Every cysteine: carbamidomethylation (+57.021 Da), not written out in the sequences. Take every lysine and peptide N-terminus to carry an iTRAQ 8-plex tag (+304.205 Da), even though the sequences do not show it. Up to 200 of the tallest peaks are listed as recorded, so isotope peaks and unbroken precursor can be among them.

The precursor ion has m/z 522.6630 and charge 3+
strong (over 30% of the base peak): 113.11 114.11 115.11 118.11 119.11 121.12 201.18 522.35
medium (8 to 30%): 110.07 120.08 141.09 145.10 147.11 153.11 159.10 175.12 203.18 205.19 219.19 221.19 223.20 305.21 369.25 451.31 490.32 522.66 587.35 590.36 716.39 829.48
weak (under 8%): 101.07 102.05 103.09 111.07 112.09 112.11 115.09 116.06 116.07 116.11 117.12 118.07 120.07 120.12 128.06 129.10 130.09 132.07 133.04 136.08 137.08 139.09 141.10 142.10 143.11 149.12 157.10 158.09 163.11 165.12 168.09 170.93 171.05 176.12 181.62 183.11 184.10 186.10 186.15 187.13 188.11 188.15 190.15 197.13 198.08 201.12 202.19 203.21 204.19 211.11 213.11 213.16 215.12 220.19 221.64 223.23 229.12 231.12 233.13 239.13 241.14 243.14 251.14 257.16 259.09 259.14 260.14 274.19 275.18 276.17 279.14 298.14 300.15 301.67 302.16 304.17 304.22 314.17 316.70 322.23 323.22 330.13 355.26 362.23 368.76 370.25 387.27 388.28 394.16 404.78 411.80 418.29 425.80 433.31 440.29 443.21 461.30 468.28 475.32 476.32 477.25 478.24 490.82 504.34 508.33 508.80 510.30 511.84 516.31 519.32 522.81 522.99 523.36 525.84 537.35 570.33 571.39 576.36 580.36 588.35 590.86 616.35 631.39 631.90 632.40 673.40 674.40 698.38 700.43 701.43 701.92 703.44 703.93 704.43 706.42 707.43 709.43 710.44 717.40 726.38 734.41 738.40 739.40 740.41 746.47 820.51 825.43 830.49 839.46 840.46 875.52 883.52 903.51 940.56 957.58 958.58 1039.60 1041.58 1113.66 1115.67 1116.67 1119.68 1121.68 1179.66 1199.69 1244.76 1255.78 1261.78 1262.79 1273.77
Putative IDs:
1) KIEAEIVR, probability 99%
Elemental formula: C56[13C]14H124N18[15N]2O19; Intensity explained: 49%; Backbone bonds with an ion: 7 of 7; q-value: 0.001; Precursor neutral mass: 1564.967 Da
Assignments:
mz,ion
175.12,y1
274.19,y2
387.27,y3
516.31,y4
587.35,y5
716.39,y6
829.48,y7
369.25,b1(2+)
425.80,b2(2+)
490.32,b3(2+)
525.84,b4(2+)
590.36,b5(2+)
158.09,y1-17
257.16,y2-17
370.25,y3-17
570.33,y5-17
698.38,y6-18
522.66,precursor(3+)
443.21,int(IEAE)
102.05,imm E
112.09,imm R-17
113.11,reporter ion
114.11,reporter ion
115.11,reporter ion
116.11,reporter ion
117.12,reporter ion
118.11,reporter ion
119.11,reporter ion
120.12,reporter ion
121.12,reporter ion
176.12,y1 M+1
388.28,y3 M+1
490.82,b3(2+) M+1
522.99,precursor(3+) M+1
588.35,y5 M+1
590.86,b5(2+) M+1
717.40,y6 M+1
830.49,y7 M+1

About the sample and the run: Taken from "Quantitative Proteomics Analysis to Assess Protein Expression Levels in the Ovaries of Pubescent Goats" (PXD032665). Organism: Capra hircus. Experimental condition: strain: Anhui white goat; material: ovary; itraq mix: prepubertal and pubertal ovaries. The digestion used trypsin. Which instrument? Q Exactive HF.